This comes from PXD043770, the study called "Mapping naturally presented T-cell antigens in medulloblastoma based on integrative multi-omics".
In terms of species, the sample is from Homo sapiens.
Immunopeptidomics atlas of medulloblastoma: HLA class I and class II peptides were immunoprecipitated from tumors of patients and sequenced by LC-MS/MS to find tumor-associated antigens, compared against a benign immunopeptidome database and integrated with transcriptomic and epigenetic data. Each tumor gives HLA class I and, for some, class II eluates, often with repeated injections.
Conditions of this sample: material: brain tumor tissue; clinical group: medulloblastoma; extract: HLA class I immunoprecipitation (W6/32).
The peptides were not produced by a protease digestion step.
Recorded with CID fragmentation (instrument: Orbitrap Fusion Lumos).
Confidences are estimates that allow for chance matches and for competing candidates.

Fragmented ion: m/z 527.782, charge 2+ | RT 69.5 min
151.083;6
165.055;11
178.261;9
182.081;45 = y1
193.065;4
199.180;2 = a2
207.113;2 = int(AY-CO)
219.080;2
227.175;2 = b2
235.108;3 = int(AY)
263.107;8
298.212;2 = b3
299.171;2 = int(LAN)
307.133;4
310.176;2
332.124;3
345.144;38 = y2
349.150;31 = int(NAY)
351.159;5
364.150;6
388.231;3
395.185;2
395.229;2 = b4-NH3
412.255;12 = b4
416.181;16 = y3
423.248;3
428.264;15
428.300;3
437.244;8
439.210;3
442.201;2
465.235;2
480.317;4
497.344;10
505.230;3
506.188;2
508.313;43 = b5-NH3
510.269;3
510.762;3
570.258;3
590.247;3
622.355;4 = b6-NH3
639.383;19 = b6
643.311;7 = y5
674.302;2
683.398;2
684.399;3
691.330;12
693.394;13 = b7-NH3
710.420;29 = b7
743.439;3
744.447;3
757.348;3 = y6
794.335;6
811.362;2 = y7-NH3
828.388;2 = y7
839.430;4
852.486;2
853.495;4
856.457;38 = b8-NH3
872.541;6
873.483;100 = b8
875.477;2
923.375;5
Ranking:
#1 LLANINAYY: 0.99
Modifications: none
Formula: C50H75N11O14
Matched intensity: 69%
Cleavages seen: 6 of 8
Residues the ladder does not order: I5-N6